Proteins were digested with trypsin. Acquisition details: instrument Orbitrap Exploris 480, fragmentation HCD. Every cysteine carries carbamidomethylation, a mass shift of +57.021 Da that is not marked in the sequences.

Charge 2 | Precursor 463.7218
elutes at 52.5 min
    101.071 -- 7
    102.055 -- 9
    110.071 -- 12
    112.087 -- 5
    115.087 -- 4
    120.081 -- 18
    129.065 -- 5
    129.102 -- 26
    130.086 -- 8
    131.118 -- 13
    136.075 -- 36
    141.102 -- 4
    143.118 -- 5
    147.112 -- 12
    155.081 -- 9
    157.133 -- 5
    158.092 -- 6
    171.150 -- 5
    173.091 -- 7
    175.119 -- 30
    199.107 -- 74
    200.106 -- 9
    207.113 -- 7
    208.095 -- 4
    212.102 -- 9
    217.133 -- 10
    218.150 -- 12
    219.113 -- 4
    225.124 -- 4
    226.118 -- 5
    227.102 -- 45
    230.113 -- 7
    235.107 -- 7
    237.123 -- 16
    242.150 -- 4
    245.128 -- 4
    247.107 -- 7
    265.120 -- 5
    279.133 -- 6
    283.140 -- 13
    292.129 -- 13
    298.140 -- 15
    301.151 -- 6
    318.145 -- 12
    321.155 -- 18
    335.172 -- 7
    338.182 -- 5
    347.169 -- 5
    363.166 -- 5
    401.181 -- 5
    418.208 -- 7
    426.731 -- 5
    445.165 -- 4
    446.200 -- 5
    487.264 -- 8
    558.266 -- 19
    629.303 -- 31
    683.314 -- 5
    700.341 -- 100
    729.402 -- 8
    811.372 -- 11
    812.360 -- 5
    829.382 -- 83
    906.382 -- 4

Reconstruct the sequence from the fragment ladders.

The precursor appears at m/z 463.7218 with charge 2+; its neutral mass is 925.429 Da.

y ions: C-terminus first, starting mass water plus a proton (19.018):
y1 175.119: +156.101 = R
y2 338.182: +163.063 = Y
y4 558.266: +220.084 = a gap that fits G + Y (order open)
y5 629.303: +71.037 = A
y6 700.341: +71.038 = A
y7 829.382: +129.041 = E
What is left from the last y ion to MH+: 97.05 = P

b series, N-terminal end first, starting from the mass of a proton (1.007):
b2 227.102: +226.095 = a gap that fits E + P (order open)
b3 298.140: +71.038 = A

These singly charged ions give only part of the sequence: PEAA[220.084 Da]YR.

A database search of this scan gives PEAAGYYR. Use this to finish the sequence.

- GY: calculated 220.085, observed 220.084
Calculated mass 925.429 Da; observed 925.429 Da.

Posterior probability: 0.99
Labelled peaks: 175.119 (y1 +R), 338.182 (y2 +Y), 558.266 (y4 +GY), 629.303 (y5 +A), 700.341 (y6 +A), 829.382 (y7 +E), 227.102 (b2 +PE), 298.140 (b3 +A), 158.092 (y1-NH3), 321.155 (y2-NH3), 683.314 (y6-NH3), 811.372 (y7-H2O), 812.360 (y7-NH3), 199.107 (a2), 101.071 (internal AG-CO), 129.065 (internal AG), 292.129 (internal AGY), 363.166 (internal AAGY), 102.055 (immonium E), 112.087 (immonium R-NH3), 136.075 (immonium Y)